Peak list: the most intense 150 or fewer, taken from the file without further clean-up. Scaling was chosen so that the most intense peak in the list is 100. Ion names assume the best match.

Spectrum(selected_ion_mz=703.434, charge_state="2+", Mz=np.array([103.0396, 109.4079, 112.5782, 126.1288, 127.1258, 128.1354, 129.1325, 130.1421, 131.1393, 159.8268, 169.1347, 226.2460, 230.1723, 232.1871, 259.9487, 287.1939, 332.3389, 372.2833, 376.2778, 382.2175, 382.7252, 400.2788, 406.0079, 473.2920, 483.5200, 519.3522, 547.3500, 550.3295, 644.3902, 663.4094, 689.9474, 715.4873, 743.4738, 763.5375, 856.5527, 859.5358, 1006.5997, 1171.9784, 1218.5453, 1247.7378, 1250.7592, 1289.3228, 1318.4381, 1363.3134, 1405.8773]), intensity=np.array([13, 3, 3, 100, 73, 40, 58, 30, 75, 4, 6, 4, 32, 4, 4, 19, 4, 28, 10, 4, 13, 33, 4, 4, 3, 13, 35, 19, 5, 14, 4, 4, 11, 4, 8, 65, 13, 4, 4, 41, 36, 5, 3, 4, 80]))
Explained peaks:
y1 +K[+229.1629]	376.2778
y2 +C[+71.0371]	550.3295
y3 +L	663.4094
y5 +PV	859.5358
y6 +F	1006.5997
b1 +[+229.1629]-G	287.1939
b2 +I	400.2788
b3 +F	547.3500
b4 +P	644.3902
b5 +V	743.4738
b6 +L	856.5527
a2	372.2833
a3	519.3522
prec	1405.8773
tag ion	230.1723
tag reporter	126.1288
tag reporter	127.1258
tag reporter	128.1354
tag reporter	129.1325
tag reporter	130.1421
tag reporter	131.1393
Match: [+229.1629]-GIFPVLC[+71.0371]K[+229.1629]
Match probability: 99%
PTMs: a TMT 6/10/11-plex tag on the N-terminus, propionamide on C7 and a TMT 6/10/11-plex tag on K8 | Molecular formula: C61[13C]8H114N12[15N]2O14S | Explained intensity: 81% | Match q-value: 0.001 | From protein: Pyruvate kinase PKM (Pkm, P52480) | Taxon: Mus musculus

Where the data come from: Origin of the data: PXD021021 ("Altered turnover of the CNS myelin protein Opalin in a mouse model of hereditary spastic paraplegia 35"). Taxon: Mus musculus. The sample: material: brain myelin; mixed conditions: wild type and FA2H knockout at 6, 13 and 17 months. Enzyme: trypsin. The spectra were recorded on LTQ Orbitrap Velos. The peak lists were processed by MaxQuant, which moves fragments of known charge to their 1+ m/z.